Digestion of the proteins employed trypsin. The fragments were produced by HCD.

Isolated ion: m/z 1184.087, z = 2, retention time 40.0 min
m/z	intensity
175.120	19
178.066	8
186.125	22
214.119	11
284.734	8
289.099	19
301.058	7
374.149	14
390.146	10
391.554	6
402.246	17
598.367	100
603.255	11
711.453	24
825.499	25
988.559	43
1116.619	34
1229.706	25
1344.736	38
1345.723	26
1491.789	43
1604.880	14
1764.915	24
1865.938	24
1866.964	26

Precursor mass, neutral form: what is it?
2366.159 Da, where the mass equals 2 times (m/z − 1.00728).

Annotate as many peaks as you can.
175.120 y1
186.125 a2
214.119 b2
289.099 int(C[Carbamidomethyl]Q)
374.149 b3
390.146 int(C[Carbamidomethyl]QT)
402.246 y3
598.367 y5
603.255 b5
711.453 y6
825.499 y7
988.559 y8
1116.619 y9
1229.706 y10
1344.736 y11
1491.789 y12
1604.880 y13
1764.915 y14

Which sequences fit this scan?
NVC[Carbamidomethyl]QTC[Carbamidomethyl]LFDLQYNLPVQVR
Match probability: 0.99

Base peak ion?
m/z 598.367 = y5; the last 5 residues (PVQVR), charge 1+.

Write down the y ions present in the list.
y1, y3, y5, y6, y7, y8, y9, y10, y11, y12, y13 and y14.

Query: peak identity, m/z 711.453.
The ion observed at m/z 711.453 is y6. It represents the last 6 residues (LPVQVR), charge 1+.

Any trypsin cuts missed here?
No, none.